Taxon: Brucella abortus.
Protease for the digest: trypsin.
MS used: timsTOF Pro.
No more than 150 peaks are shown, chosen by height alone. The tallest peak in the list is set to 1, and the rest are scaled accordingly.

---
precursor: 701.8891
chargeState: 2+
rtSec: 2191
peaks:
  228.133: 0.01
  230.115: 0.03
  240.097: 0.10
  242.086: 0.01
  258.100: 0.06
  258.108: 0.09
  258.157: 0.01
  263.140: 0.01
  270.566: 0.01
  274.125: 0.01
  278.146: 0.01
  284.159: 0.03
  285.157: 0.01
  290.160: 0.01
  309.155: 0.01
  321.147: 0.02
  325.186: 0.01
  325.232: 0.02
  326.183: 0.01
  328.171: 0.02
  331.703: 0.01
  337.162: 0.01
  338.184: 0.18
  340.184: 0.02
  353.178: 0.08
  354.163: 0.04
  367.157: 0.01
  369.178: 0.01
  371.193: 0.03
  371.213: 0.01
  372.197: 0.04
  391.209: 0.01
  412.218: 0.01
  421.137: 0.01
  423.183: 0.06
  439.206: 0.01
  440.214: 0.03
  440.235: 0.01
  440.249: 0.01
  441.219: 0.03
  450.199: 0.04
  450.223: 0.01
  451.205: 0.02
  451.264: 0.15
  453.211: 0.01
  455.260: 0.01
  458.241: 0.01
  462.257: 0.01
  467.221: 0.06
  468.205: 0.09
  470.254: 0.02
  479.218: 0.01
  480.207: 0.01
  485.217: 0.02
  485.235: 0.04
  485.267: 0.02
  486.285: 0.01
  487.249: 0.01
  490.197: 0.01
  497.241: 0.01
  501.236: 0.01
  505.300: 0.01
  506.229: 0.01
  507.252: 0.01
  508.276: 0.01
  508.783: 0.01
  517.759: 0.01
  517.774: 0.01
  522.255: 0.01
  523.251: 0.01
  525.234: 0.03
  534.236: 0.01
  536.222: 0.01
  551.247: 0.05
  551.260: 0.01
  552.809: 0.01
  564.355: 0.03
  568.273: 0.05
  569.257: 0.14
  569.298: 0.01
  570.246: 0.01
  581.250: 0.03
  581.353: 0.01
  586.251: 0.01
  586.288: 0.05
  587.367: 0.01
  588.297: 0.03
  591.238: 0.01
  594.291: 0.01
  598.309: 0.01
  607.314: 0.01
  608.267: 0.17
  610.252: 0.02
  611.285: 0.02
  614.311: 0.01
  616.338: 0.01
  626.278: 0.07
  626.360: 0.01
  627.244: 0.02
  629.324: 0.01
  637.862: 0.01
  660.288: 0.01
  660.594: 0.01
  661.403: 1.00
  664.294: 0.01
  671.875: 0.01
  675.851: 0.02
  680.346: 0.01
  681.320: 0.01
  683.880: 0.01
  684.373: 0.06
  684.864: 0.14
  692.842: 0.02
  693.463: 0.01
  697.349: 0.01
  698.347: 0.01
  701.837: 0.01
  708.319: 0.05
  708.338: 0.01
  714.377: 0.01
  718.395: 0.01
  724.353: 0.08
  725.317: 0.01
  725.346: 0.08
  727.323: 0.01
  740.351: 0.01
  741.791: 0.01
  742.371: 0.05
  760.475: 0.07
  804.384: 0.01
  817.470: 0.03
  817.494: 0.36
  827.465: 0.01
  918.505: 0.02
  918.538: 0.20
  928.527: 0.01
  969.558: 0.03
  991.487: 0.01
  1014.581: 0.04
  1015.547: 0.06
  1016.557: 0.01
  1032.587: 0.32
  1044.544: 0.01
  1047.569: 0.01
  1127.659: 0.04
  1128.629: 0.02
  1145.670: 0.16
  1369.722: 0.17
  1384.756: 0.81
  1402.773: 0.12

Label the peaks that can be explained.
y2 338.184, y3 451.264, y4 564.355, y5 661.403, y6 760.475, y7 817.494, y8 918.538, y9 1032.587, y10 1145.670, y11^2 637.862, b2 258.108, b3 371.193, b4 485.235, b5 586.288, b7 742.371, y9-H2O 1014.581, y9-NH3 1015.547, y9-NH3^2 508.276, y10-H2O 1127.659, y10-NH3 1128.629, b2-H2O 240.097, b3-H2O 353.178, b3-NH3 354.163, b4-H2O 467.221, b4-NH3 468.205, b5-H2O 568.273, b5-NH3 569.257, b6-NH3 626.278, b7-H2O 724.353, b7-NH3 725.346, b10-H2O 1047.569, a2 230.115, a7 714.377, p 1402.773, int(LN) 228.133, y9-NH3 13C 1016.557

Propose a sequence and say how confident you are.
QELNTGVPIIYR
Est. probability: 99%